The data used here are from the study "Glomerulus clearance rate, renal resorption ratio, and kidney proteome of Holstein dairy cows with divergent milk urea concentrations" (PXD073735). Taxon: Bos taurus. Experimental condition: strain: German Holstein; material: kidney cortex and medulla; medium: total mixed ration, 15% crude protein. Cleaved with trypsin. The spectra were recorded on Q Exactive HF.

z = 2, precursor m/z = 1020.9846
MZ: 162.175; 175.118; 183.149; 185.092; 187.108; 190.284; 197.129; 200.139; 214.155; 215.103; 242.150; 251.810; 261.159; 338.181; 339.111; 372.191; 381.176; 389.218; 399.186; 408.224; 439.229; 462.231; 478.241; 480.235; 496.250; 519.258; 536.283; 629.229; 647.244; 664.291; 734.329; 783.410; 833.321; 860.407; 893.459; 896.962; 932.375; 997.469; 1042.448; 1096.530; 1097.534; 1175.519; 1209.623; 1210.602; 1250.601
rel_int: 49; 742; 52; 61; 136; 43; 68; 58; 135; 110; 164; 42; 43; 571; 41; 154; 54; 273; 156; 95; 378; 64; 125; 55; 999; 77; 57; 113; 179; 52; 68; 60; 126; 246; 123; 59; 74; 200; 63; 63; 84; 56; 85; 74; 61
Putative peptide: QLFFLNFAQVWC(+47.98)GTYR (prob. 0.90)
Modified residues: trioxidation on C12
Error: -0.8 ppm
Residues the ladder does not order: Q1-L2, L5-V10
Explained peaks: 175.118 [y1+], 214.155 [a2+], 242.150 [b2+], 261.159 [internal LF], 338.181 [y2+], 372.191 [b3-NH3+], 389.218 [b3+], 408.224 [internal LFF], 439.229 [y3+], 478.241 [y4-H2O+], 496.250 [y4+], 519.258 [b4-NH3+], 536.283 [b4+], 629.229 [y5-H2O+], 647.244 [y5+], 833.321 [y6+], 893.459 [b7-NH3+]